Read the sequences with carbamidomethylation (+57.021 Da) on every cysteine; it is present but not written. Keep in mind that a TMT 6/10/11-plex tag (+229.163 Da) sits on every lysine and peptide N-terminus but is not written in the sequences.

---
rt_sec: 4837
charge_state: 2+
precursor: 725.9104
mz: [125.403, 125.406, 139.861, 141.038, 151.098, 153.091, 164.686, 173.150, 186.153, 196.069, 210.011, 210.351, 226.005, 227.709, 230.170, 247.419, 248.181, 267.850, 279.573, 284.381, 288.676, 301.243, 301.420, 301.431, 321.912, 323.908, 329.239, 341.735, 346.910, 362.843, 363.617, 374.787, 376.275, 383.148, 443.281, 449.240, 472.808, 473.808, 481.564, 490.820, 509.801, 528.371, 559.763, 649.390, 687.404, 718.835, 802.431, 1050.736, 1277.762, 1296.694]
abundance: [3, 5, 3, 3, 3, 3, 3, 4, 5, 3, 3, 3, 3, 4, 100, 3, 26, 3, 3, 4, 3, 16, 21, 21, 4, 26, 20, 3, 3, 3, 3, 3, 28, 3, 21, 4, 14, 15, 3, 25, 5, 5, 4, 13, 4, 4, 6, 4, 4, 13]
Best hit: VNLMDCLK
Chance of being right: 98%
Mods: only the fixed ones; Theoretical neutral mass: 1449.8089 Da; Mass error: -1.9 ppm; Share of listed intensity explained: 43%; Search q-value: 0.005; Protein: Desmocollin-2 (Dsc2, P55292); Protein positions: 52-59; Precursor neutral mass: 1449.806 Da
Fragment ions: 230.170 -> whole tag, 301.243 -> a1+, 329.239 -> b1+, 376.275 -> y1+, 443.281 -> b2+, 528.371 -> a3+, 649.390 -> y3+, 687.404 -> b4+, 802.431 -> b5+

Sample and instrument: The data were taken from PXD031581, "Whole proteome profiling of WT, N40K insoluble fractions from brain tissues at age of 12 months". The material is from Mus musculus. Sample details: run type: fraction series; material: hippocampus; time: 12 months of age; extract: RIPA-insoluble fraction (8 M urea, 2% SDS); tmt mix: wild type and N40K transgenic; fraction: 25. Peptides were produced with trypsin as the protease. Mass spectrometer Q Exactive HF, fragmentation HCD.